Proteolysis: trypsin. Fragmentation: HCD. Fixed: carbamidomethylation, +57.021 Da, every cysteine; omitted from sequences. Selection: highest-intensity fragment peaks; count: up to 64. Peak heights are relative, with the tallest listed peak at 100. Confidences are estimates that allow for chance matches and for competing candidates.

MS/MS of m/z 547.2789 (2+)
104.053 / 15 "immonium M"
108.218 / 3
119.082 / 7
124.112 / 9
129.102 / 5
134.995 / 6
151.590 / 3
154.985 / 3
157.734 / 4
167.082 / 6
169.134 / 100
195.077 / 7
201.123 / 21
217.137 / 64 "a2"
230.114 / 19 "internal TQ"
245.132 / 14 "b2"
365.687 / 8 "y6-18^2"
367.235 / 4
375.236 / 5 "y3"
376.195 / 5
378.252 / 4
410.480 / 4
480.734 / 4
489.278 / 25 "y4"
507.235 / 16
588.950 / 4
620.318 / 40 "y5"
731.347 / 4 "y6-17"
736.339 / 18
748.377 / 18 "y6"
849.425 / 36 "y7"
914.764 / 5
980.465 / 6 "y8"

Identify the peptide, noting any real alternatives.
#1 LMTQMNSRL (very strong, 99%)